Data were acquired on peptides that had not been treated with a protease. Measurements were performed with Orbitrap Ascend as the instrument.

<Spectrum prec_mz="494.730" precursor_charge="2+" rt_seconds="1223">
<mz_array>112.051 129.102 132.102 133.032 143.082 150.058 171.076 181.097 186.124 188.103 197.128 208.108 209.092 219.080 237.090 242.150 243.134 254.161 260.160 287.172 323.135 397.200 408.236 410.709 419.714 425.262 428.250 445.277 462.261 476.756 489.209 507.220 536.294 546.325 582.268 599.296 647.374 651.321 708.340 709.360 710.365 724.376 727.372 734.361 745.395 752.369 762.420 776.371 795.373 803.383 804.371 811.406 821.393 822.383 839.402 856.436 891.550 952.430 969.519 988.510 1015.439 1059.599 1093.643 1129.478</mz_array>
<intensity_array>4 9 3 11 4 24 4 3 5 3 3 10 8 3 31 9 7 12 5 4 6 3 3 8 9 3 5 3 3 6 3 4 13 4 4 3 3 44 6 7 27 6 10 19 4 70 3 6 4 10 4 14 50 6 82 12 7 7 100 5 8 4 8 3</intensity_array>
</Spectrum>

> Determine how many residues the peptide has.
Length: 9 residues.

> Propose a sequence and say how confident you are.
RPPGQDTSM
P(correct): 99%

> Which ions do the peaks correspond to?
150.058: y1, 219.080: y2-H2O, 237.090: y2, 254.161: b2, 408.236: b4, 536.294: b5, 651.321: b6, 724.376: a7, 734.361: b7-H2O, 752.369: b7, 811.406: a8, 821.393: b8-H2O, 822.383: b8-NH3, 839.402: b8
Another precursor seems to contribute: QPNTTGKQL (2+, m/z 493.77): 132.102: y1, 260.160: y2, 445.277: y4, 546.325: y5, 647.374: y6, 727.372: b7